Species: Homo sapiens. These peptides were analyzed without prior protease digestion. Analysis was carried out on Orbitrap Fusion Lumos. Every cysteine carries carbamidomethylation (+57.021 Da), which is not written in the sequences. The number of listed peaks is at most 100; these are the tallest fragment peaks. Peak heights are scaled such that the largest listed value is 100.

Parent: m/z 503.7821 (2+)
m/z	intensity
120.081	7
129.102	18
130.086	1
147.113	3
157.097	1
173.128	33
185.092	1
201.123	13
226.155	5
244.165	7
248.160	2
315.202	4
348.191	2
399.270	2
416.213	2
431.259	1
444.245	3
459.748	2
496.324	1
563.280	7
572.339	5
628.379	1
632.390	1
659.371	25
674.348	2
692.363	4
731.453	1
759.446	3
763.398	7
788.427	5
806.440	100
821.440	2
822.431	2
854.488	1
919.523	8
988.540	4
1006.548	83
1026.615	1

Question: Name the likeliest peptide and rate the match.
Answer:
1. SLFSKEAPK [very strong]

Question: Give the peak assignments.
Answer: y7+ 806.44; a2+ 173.13; y6+ 659.37; y1-H2O+ 129.10; b2+ 201.12; y8+ 919.52; b7+ 763.40; Imm-F 120.08; y2+ 244.17; y7-H2O+ 788.43; y2-H2O+ 226.16; y5+ 572.34; b6+ 692.36; y3+ 315.20; y1+ 147.11; y4+ 444.25; b3+ 348.19; internal-SKEA 416.21; b6-H2O+ 674.35; y1-NH3+ 130.09